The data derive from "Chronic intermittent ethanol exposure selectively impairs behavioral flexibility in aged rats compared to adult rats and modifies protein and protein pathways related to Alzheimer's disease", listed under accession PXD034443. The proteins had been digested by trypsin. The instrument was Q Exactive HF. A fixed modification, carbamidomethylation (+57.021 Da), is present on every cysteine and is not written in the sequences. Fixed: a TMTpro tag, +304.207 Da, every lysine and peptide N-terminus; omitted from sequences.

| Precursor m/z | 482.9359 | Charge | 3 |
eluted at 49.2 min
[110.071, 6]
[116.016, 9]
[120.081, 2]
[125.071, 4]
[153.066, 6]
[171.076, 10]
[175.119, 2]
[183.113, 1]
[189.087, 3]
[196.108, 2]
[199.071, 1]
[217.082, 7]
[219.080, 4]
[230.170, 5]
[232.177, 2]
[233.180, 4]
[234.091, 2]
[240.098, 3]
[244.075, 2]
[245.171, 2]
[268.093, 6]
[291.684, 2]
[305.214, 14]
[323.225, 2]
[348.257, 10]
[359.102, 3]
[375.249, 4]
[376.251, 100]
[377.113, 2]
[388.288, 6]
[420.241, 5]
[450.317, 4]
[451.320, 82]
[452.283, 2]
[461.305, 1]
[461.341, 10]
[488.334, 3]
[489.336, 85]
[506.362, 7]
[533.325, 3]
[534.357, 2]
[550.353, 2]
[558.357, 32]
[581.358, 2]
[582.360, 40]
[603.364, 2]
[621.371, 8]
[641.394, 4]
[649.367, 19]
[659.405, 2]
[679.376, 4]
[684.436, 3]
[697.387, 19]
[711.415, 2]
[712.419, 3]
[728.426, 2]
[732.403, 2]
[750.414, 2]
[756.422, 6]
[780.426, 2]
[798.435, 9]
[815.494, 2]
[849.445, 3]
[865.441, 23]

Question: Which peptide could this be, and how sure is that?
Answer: ALCTDMK 0.99

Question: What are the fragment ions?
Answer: b1 = 376.251; b2 = 489.336; y1 = 451.320; y2 = 582.360; b5 = 865.441; b3 = 649.367; y3 = 697.387; whole tag = 305.214; a1 = 348.257; a2 = 461.341; y4 = 798.435; a3 = 621.371; int. TD = 217.082; y3-H2O = 679.376; int. CTD-H2O = 359.102; int. TD-CO = 189.087; int. CTD = 377.113; b4 = 750.414; y4-H2O = 780.426; b4-H2O = 732.403; y2²⁺ = 291.684; int. TD-H2O = 199.071

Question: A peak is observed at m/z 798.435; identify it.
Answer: mz=798.435; ion=y4; description=the last 4 residues (TDMK), charge 1+

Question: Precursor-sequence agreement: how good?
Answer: Error -0.6 ppm vs. calculated m/z 482.9362.

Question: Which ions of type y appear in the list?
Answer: y1, y2, y3 and y4.

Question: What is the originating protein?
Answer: Arf-GAP with GTPase, ANK repeat and PH domain-containing protein 2 (Agap2, Q8CGU4), residues 528 to 534.